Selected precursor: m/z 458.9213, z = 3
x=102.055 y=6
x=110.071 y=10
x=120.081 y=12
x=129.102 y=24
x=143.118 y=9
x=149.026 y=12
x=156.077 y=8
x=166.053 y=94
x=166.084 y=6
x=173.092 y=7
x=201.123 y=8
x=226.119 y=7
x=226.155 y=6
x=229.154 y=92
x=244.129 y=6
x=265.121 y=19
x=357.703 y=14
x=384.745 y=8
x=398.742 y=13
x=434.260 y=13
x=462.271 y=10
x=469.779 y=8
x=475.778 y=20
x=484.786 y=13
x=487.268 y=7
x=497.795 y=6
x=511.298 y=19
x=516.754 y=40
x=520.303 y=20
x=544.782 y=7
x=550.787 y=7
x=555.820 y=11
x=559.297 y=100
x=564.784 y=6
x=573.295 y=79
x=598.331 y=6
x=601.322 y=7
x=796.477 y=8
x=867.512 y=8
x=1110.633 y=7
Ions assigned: 166.053 [y1], 265.121 [y2], 796.477 [b8], 398.742 [b8^2+], 867.512 [b9], 434.260 [b9^2+], 484.786 [b10^2+], 520.303 [b11^2+], 1110.633 [b12], 555.820 [b12^2+], 102.055 [y1-CH4SO], 201.123 [y2-CH4SO], 475.778 [b10-H2O^2+], 511.298 [b11-H2O^2+], 226.119 [int. AAT-H2O], 244.129 [int. AAT]
ID: GKRGLNVAATAAVM(ox) (confidence 0.90)
Molecular formula: C57H103N19O18S
Calculated monoisotopic mass: 1373.7449 Da
Error: -2.1 ppm
Share of listed intensity explained: 36%
Bond coverage: 6 of 13
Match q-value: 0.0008
From protein: Receptor expression-enhancing protein 1 (REEP1, Q9H902)
Residues: 122-135
Protein's organism: Homo sapiens
Cleavage: one end was not made by the enzyme

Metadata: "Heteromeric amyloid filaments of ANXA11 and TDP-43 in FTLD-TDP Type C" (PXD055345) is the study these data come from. Taxonomy: Homo sapiens. Experimental condition: material: prefrontal cortex, sarkosyl-insoluble filament extract; clinical group: FTLD-TDP type C; extract: sarkosyl-insoluble, chymotrypsin digest; fraction: 4. Digestion was done with chymotrypsin. Mass spectrometer Q Exactive Plus, fragmentation HCD.